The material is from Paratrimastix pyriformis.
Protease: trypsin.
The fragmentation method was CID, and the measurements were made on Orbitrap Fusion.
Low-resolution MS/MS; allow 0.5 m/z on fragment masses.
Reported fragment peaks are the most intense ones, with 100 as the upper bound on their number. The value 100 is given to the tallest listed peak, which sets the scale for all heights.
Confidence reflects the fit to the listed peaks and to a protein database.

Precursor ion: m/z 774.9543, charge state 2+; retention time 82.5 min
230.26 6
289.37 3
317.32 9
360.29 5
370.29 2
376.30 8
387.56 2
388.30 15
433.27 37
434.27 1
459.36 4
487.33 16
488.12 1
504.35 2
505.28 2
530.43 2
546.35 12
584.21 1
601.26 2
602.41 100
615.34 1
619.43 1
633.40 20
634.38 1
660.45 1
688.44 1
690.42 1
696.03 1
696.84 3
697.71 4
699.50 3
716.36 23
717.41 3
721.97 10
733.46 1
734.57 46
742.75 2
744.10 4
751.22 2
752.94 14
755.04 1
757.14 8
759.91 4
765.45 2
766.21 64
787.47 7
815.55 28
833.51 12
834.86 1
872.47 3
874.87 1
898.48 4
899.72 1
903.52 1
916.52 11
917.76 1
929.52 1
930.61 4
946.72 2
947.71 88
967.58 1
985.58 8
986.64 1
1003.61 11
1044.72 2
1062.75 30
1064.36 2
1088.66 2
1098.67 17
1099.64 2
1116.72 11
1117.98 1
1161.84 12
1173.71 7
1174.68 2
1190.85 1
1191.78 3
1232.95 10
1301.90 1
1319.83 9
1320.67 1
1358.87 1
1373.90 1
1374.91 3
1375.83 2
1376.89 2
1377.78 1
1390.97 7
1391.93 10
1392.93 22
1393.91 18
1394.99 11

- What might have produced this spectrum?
  (+229.16)-SAVDNVTSIGK(+229.16) (very high, 99%)

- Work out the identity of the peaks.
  [(602.41, "b4+"), (947.71, "y7+"), (766.21, "p-H2O++"), (734.57, "y5+"), (433.27, "y2+"), (1062.75, "y8+"), (815.55, "b6+"), (716.36, "b5+"), (633.40, "y4+"), (1098.67, "b9-H2O+"), (487.33, "b3+"), (388.30, "b2+"), (1161.84, "y9+"), (546.35, "y3+"), (833.51, "y6+"), (916.52, "b7+"), (1116.72, "b9+"), (1003.61, "b8+"), (1232.95, "y10+"), (317.32, "b1+"), (985.58, "b8-H2O+"), (376.30, "y1+"), (787.47, "a6+"), (1173.71, "b10+"), (360.29, "a2+"), (930.61, "y7-NH3+"), (459.36, "a3+"), (898.48, "b7-H2O+"), (717.41, "b5+ isotope"), (699.50, "b5-NH3+"), (289.37, "a1+"), (1088.66, "a9+"), (1174.68, "b10+ isotope"), (434.27, "y2+ isotope"), (634.38, "y4+ isotope")]

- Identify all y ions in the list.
  y1, y2, y3, y4, y5, y6, y7, y8, y9 and y10.